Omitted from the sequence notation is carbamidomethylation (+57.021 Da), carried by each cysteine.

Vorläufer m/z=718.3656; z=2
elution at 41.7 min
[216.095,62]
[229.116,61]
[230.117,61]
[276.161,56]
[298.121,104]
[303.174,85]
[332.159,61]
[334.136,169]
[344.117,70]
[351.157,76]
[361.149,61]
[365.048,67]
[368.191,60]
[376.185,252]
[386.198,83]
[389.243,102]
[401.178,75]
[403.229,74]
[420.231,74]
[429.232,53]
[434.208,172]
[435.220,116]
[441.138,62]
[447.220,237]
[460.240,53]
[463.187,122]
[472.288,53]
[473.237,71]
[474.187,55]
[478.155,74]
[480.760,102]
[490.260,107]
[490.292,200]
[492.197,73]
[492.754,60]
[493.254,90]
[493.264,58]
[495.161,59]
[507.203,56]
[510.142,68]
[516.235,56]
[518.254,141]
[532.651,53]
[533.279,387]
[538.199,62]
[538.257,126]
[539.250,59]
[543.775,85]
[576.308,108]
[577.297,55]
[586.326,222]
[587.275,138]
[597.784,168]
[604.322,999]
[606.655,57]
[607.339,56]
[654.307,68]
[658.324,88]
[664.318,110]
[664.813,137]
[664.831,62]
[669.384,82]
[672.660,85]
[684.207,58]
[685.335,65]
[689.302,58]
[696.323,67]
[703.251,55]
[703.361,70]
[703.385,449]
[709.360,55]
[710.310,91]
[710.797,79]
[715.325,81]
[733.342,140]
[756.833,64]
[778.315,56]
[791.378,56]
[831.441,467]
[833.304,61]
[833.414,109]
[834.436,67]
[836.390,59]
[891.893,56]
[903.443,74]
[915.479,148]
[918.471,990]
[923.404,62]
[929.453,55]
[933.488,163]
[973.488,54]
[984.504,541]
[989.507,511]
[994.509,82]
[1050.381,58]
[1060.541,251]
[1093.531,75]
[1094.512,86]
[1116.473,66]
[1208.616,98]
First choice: LDFAASQVAVMQR, 99%
Molecular formula: C62H102N18O19S
Theoretical neutral mass: 1434.7289 Da
Bond coverage: 10 of 12
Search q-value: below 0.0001
Residues the ladder does not order: L1-D2, Q12-R13
Interpreted peaks: y2+ (303.174); y3+ (434.208); y4+ (533.279); y5+ (604.322); y6+ (703.385); y7+ (831.441); y8+ (918.471); y9+ (989.507); y10+ (1060.541); b2+ (229.116); b3+ (376.185); b4+ (447.220); b5+ (518.254); b7+ (733.342); b9+ (903.443); b6-H2O+ (587.275); b7-H2O+ (715.325); b10-H2O+ (984.504); a5+ (490.260); parent-H2O++ (709.360); int(SQ) (216.095); int(DFA) (334.136); int(ASQV) (386.198)

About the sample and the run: Conditions of this sample: organism: Macaca fascicularis; material: sperm. Proteolysis was carried out with trypsin. The data come from timsTOF Pro.